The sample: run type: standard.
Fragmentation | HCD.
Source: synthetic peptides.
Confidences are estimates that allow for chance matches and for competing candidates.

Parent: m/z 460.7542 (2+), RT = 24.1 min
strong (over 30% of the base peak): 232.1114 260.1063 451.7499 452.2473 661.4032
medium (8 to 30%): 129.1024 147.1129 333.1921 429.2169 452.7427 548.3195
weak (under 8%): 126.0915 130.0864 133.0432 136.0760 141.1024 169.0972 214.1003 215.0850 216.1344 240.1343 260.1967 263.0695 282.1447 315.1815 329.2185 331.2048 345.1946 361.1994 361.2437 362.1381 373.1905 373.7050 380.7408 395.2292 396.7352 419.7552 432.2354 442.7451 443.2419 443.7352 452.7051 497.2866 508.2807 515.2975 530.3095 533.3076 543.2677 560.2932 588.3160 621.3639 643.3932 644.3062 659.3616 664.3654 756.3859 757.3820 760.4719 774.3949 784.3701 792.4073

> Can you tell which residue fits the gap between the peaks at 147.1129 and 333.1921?
A difference of 186.0792 is observed; it matches tryptophan (W), residue mass 186.0793.

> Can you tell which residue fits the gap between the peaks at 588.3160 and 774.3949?
The spacing of 186.0789 matches tryptophan (W), whose residue mass is 186.0793.

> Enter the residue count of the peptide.
Its length is 7 residues.

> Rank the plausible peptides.
C[Carbamidomethyl]VLSKWK
ID confidence: 95%
Other contenders: nothing close

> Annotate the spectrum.
129.1024 y1-18
130.0864 y1-17
133.0432 a1
147.1129 y1
216.1344 internal SK
232.1114 a2
260.1063 b2
315.1815 y2-18
329.2185 internal LSK
331.2048 y5^2
333.1921 y2
345.1946 a3
373.1905 b3
380.7408 y6^2
451.7499 p-18^2
515.2975 internal LSKW
530.3095 y4-18
548.3195 y4
588.3160 b5
643.3932 y5-18
661.4032 y5
756.3859 b6-18
760.4719 y6
774.3949 b6

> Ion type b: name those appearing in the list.
b2, b3, b5 and b6.